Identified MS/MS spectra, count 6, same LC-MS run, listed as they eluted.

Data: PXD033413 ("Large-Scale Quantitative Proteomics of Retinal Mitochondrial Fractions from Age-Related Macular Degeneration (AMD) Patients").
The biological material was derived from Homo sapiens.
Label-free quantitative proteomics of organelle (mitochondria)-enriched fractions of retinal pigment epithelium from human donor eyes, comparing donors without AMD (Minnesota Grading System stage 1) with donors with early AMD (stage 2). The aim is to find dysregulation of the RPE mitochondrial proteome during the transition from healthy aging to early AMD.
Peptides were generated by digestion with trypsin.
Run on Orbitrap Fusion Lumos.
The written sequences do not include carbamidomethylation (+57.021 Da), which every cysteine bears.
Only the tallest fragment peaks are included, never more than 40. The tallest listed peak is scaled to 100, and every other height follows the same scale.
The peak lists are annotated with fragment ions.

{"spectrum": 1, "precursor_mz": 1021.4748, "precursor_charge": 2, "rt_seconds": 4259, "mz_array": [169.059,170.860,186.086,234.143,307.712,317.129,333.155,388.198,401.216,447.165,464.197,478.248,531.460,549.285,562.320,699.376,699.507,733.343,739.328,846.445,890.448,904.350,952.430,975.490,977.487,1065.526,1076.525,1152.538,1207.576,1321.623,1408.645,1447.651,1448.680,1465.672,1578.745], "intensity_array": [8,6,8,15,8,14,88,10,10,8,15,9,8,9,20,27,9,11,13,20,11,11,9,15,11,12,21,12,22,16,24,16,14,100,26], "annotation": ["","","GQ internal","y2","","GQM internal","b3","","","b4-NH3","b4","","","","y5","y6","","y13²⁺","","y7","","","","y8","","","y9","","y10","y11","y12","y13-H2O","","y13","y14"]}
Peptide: FGQMLGSNMTEFHSQISK
Match confidence: secure, 99%
Formula: C88H136N24O28S2 | Matched intensity: 73% | Observed mass: 2040.935 Da | Stretches of unproven order: F1-Q3, S14-I16, S17-K18

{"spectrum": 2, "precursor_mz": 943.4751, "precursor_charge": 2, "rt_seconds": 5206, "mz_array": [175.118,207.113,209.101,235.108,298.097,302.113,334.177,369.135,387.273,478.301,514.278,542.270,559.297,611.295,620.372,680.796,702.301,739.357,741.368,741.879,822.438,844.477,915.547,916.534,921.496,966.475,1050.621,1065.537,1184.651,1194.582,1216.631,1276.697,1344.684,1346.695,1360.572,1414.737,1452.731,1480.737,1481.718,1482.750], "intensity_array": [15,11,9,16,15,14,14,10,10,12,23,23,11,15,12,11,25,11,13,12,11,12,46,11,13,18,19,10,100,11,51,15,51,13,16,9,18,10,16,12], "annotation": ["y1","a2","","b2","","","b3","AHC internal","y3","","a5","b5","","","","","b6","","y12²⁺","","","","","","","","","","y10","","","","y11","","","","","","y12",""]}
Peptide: SFVAHCPELLTEDVIR
Match confidence: probable, 90%
Formula: C83H132N22O26S | Matched intensity: 44% | Observed mass: 1884.936 Da | Stretches of unproven order: S1-F2, P7-D13, V14-I15

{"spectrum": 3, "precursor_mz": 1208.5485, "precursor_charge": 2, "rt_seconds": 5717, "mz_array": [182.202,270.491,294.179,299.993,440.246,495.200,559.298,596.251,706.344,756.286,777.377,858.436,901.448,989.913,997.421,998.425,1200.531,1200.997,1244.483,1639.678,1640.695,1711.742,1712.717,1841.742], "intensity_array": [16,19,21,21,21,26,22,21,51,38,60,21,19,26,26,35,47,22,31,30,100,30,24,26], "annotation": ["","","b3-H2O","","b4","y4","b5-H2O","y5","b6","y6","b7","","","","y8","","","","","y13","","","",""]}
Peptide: TPLQHEAPLWMDQLCTGCMK
Match confidence: probable, 90%
Formula: C103H162N28O31S4 | Matched intensity: 42% | Observed mass: 2415.082 Da | Stretches of unproven order: T1-Q4, H5-E6, P8-D12, Q13-L14, G17-K20

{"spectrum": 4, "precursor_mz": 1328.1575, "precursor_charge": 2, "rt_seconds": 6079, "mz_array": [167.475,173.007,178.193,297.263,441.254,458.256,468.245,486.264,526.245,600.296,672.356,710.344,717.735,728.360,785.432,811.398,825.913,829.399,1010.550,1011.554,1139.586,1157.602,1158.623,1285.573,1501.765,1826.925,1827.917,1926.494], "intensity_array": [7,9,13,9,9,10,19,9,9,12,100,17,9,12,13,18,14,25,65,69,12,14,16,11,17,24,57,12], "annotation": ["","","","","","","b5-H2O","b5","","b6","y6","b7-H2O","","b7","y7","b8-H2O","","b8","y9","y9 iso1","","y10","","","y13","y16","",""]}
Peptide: TPTSVNQTPVETNEFPQLPEGLEK
Match confidence: probable, 90%
Formula: C116H183N29O42 | Matched intensity: 68% | Observed mass: 2654.300 Da | Stretches of unproven order: T1-V5, P9-E11, T12-E14, P16-Q17, P19-K24

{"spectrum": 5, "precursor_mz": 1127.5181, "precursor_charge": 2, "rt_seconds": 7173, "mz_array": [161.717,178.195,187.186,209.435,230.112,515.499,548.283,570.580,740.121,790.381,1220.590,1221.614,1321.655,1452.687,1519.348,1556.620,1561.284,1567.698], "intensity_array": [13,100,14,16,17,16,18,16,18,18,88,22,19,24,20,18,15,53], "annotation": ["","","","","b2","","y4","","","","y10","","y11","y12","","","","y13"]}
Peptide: TQEGSAIDMTPIEADFSWQK
Match confidence: probable, 90%
Formula: C98H148N24O35S | Matched intensity: 43% | Observed mass: 2253.022 Da | Stretches of unproven order: T1-Q2, E3-I7, P11-F16, S17-K20

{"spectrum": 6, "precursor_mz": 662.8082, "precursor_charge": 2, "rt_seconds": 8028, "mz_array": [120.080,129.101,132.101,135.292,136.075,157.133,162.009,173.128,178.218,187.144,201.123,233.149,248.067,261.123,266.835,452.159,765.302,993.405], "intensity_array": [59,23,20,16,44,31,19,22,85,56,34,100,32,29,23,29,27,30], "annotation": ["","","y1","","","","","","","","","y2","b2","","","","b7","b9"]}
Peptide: SCEMTGVLDVTL
Match confidence: probable, 90%
Formula: C54H93N13O21S2 | Matched intensity: 31% | Observed mass: 1323.602 Da | Stretches of unproven order: S1-C2, E3-V7, L8-D9